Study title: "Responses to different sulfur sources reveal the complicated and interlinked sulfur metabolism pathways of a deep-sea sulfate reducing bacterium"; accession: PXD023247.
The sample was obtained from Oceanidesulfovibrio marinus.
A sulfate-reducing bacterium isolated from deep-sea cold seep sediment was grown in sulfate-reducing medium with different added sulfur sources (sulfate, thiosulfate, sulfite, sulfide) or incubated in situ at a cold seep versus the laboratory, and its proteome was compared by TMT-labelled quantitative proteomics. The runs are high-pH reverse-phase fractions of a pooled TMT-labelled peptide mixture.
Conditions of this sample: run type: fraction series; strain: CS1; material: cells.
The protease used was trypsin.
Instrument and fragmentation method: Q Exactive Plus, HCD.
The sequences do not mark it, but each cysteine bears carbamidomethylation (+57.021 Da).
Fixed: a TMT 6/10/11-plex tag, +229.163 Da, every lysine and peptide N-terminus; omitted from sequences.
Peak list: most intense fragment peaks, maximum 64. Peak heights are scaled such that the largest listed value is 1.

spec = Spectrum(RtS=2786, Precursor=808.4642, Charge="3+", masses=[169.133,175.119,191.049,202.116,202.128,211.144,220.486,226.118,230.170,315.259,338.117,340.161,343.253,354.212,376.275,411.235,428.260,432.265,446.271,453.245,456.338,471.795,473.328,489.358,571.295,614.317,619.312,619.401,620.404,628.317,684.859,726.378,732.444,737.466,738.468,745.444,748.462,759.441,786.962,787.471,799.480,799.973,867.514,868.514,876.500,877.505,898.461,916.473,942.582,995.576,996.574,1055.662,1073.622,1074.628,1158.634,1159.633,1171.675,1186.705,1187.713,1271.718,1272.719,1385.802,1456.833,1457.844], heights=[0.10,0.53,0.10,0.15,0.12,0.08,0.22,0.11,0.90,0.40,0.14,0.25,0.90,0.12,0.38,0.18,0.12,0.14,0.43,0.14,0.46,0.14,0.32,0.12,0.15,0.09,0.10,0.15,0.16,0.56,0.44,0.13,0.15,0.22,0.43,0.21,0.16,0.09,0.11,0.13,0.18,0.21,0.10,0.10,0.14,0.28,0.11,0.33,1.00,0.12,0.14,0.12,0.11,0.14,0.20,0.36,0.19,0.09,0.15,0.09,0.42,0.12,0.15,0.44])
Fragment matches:
376.28,y1 +K
489.36,y2 +L
732.44,y4 +NE
942.58,y6 +PL
471.80,y6²⁺
1055.66,y7 +I
916.47,b6
571.30,b8²⁺ +PQ
628.32,b9²⁺ +N
684.86,b10²⁺ +I
745.44,y11-H2O²⁺
898.46,b6-H2O
619.31,b9-H2O²⁺
340.16,int. PQN
453.25,int. PQNI
230.17,intact tag
Peptide: YHDLGTPQNIIPLNELK (confidence 0.99)
Mods: only the fixed ones | Formula: C105[13C]8H181N25[15N]2O31 | Calculated mass: 2422.3626 Da | Explained intensity: 34% | Backbone bonds with an ion: 8 of 16 | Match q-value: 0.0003 | Neutral mass: 2422.371 Da | Residues the ladder does not order: Y1-T6, P7-Q8, P12-L13, N14-E15